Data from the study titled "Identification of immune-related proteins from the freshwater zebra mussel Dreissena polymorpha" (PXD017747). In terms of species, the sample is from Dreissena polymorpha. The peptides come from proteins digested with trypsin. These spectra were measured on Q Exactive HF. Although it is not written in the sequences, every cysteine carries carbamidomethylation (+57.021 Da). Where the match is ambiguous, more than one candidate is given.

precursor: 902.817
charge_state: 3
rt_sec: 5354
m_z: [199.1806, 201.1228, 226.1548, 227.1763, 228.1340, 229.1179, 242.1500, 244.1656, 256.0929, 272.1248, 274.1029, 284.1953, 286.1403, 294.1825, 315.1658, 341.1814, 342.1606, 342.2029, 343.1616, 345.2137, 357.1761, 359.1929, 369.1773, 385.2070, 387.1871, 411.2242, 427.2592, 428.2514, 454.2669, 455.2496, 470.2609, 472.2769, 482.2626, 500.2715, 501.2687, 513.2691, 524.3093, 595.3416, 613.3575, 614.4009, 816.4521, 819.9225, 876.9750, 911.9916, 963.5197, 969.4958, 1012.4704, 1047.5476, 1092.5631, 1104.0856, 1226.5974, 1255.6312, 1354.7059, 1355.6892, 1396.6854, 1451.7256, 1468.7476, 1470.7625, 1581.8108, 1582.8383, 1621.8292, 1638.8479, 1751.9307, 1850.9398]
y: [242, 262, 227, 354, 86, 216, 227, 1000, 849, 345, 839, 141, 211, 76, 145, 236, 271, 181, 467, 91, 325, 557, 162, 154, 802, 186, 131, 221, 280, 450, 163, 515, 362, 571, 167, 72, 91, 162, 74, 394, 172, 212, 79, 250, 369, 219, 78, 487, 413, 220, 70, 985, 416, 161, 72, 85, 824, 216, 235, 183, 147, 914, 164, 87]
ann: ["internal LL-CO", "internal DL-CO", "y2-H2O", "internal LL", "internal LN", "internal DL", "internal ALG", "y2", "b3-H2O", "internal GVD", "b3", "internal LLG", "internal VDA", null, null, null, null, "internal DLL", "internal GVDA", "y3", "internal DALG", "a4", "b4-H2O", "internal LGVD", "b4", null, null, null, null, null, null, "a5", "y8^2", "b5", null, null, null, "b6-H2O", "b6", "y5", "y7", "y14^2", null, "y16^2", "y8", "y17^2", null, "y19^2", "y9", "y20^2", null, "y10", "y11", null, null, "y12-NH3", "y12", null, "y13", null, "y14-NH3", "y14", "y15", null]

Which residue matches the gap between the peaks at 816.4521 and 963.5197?
The gap equals 147.0676 and corresponds to phenylalanine (F), which has a residue mass of 147.0684.

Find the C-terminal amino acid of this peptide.
K, lysine.

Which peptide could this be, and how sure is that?
GTDLLLGVDALGLNVYEFSDRLTPK [very high]

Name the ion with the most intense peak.
m/z 244.1656 is due to y2, that is, the last 2 residues (PK), charge 1+.

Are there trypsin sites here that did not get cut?
1 missed, following R21.

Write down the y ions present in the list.
y2, y3, y5, y7, y8, y9, y10, y11, y12, y13, y14, y15, y16, y17, y19 and y20.

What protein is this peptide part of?
FERM domain-containing protein (DPMN_055454, A0A9D4CQT9), residues 213 to 237.